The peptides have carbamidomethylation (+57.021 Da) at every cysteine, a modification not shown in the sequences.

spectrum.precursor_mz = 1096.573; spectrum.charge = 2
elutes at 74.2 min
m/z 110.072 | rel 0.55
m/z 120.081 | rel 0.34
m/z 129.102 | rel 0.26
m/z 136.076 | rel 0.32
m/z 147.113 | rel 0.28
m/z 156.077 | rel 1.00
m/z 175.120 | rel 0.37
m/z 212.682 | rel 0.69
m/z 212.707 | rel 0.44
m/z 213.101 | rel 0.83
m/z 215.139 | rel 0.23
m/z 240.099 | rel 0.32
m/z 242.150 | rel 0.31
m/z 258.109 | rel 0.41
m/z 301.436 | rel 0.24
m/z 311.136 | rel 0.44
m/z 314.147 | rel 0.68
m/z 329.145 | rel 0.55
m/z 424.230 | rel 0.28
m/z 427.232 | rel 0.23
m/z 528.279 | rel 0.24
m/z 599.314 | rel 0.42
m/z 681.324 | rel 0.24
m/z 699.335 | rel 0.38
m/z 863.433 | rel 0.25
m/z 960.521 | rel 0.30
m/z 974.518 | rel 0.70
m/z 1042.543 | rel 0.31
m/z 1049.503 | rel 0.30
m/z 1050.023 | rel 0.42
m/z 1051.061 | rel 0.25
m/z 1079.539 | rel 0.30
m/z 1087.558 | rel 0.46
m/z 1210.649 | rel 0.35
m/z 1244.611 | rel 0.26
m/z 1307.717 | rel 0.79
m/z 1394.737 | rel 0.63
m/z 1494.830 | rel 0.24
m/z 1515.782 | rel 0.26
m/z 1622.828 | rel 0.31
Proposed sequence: EQALQEVSPHLFTIATLTGH [99%]
Chemical formula: C98H154N26O31; Calculated monoisotopic mass: 2191.1273 Da; Intensity explained: 62%; Specificity: one end was not made by the enzyme; Residues the ladder does not order: E1-Q2, L4-Q5, H10-L11, F12-I14
Fragment ions: 110.072 = Imm-H, 120.081 = Imm-F, 156.077 = y(1), 213.101 = y(2), 215.139 = TI internal, 240.099 = b(2)-H2O, 242.150 = LQ internal, 258.109 = b(2), 311.136 = b(3)-H2O, 314.147 = y(3), 329.145 = b(3), 427.232 = y(4), 528.279 = y(5), 599.314 = y(6), 681.324 = b(6)-H2O, 699.335 = b(6), 960.521 = y(9), 1087.558 = p-H2O²⁺, 1210.649 = y(11), 1307.717 = y(12), 1394.737 = y(13), 1622.828 = y(15)

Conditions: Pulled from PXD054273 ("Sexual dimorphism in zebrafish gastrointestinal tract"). The specimen is from Danio rerio. GI tract homogenized in 1% SDS with sonication; proteins run ~2 cm into 12% SDS-PAGE, in-gel reduction, alkylation and trypsin digestion; peptides extracted with formic acid/acetonitrile; label-free LC-MS/MS on Q Exactive HF. The sample: material: gastrointestinal tract. Cleaved with trypsin. Instrument and fragmentation method: Q Exactive HF, HCD.